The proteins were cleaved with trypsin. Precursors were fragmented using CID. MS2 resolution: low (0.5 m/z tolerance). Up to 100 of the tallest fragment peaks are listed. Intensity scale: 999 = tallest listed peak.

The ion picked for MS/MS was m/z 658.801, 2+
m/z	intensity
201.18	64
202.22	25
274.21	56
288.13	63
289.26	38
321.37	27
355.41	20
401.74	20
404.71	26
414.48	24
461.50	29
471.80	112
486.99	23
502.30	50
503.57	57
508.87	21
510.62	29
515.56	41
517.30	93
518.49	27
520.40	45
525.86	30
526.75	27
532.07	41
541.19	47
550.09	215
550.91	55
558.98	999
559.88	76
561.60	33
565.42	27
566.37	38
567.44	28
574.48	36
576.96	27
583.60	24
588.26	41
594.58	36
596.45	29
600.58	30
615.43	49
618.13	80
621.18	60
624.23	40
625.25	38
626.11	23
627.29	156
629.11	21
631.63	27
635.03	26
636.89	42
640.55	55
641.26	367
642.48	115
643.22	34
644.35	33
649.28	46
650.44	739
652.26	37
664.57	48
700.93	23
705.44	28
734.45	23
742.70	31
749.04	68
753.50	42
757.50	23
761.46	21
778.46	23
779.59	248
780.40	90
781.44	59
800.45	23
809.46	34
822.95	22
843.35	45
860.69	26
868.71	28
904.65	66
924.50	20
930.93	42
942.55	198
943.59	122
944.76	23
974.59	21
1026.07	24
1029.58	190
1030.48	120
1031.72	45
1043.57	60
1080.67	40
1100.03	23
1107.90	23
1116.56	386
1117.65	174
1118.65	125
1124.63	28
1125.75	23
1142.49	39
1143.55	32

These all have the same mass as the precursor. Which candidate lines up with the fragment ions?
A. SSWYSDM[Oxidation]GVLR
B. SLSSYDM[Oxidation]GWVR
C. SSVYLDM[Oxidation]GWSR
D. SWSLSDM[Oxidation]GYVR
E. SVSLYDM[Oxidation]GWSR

Select B (SLSSYDM[Oxidation]GWVR).

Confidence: secure, 99%
Fragment ions: 201.18: b(2), 274.21: y(2), 288.13: b(3), 471.80: y(7)²⁺, 517.30: y(4), 518.49: y(4) isotope, 520.40: b(5)-H2O, 550.09: y(9)-H2O²⁺, 558.98: y(9)²⁺, 761.46: y(6)-H2O, 779.59: y(6), 780.40: y(6) isotope, 800.45: b(7), 924.50: y(7)-H2O, 942.55: y(7), 943.59: y(7) isotope, 1029.58: y(8), 1030.48: y(8) isotope, 1043.57: b(9), 1116.56: y(9), 1117.65: y(9) isotope, 1124.63: b(10)-H2O, 1125.75: b(10)-H2O isotope, 1142.49: b(10), 1143.55: b(10) isotope